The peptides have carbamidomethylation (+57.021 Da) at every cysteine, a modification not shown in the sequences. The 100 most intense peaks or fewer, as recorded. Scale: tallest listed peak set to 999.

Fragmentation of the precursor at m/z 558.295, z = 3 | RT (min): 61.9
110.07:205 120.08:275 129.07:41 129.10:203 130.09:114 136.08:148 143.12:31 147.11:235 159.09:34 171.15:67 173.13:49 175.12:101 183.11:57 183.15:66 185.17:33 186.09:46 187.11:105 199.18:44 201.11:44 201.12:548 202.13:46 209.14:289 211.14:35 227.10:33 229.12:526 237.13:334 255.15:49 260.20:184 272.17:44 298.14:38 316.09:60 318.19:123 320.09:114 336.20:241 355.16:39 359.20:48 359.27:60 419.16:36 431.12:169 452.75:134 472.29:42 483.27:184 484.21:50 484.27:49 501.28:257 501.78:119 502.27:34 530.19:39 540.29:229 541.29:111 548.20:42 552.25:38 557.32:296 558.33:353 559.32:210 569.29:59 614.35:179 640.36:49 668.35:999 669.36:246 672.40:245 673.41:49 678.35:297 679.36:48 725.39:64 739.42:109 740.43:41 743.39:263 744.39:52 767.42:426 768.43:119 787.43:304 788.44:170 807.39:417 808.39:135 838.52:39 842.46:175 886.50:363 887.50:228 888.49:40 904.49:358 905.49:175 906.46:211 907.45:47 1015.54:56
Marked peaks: 668.35 [b6], 201.12 [int(VE-CO)], 229.12 [int(VE)], 767.42 [b7], 807.39 [y7], 237.13 [b2], 678.35 [y6], 209.14 [a2], 120.08 [Imm-F], 743.39 [y7-CH4SO], 669.36 [b6 isotope], 336.20 [b3], 147.11 [y1], 540.29 [b5], 906.46 [y8], 110.07 [Imm-H], 129.10 [y1-H2O], 260.20 [y2], 483.27 [b4], 614.35 [y6-CH4SO], 842.46 [y8-CH4SO], 808.39 [y7 isotope], 318.19 [b3-H2O], 768.43 [b7 isotope], 130.09 [y1-NH3], 320.09 [int(GM[Oxidation]D)], 541.29 [b5 isotope], 739.42 [a7], 359.27 [y3], 744.39 [y7-CH4SO isotope], 484.27 [b4 isotope], 640.36 [a6], 679.36 [y6 isotope], 907.45 [y8 isotope], 202.13 [int(VE-CO) isotope], 186.09 [int(GQ)], 740.43 [a7 isotope], 419.16 [int(GM[Oxidation]DV)]
Possible sequences:
- HVVFGQVVEGM[Oxidation]DVIK, probability 0.99
PTMs: oxidation on M11
Bonds covered: 11 of 14
Precursor neutral mass: 1671.863 Da

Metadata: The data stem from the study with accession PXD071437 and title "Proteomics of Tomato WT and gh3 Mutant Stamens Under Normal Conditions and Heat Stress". The sample comes from Solanum lycopersicum. The sample: strain: Micro-Tom; material: stamens from 10 mm floral buds. Enzyme: trypsin. The peptides were measured on Q Exactive.